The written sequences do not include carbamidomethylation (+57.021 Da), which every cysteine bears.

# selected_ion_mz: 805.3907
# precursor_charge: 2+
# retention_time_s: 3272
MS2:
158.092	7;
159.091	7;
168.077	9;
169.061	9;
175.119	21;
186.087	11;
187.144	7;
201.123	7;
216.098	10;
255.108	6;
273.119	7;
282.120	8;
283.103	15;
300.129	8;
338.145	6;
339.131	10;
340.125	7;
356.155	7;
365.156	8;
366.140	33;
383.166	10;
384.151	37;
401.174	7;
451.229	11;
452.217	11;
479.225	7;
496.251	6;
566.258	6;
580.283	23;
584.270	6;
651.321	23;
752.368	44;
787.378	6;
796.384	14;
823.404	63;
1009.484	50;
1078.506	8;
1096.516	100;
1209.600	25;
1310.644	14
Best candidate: QGNTLSWATAGGSGFR
Confidence: 99%
Modified residues: none; Molecular formula: C69H104N22O23; Mass error: +1.5 ppm; Explained intensity: 83%; Cleavages seen: 10 of 15; Observed mass: 1608.767 Da; Order not fixed by the main ion series: Q1-G2, G11-F15
Annotation:
1096.516 y11+
823.404 y9+
1009.484 y10+
752.368 y8+
384.151 b4-NH3+
1209.600 y12+
580.283 y6+
651.321 y7+
175.119 y1+
283.103 b3-NH3+
1310.644 y13+
796.384 prec-H2O++
186.087 b2+
383.166 b4-H2O+
216.098 internal NT
168.077 b2-H2O+
169.061 b2-NH3+
282.120 b3-H2O+
1078.506 y11-H2O+
300.129 b3+
159.091 immonium W
273.119 internal GNT
158.092 a2+
401.174 b4+
201.123 internal LS
255.108 internal GNT-H2O
584.270 b6-NH3+
787.378 b7+
496.251 b5-H2O+

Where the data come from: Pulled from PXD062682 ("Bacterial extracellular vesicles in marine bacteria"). Recorded for this sample: organism: marine metagenome; setting: surface seawater, about 6 m depth, South Pacific Ocean. Proteolytic enzyme: trypsin. MS/MS on Q Exactive HF, fragmentation by HCD.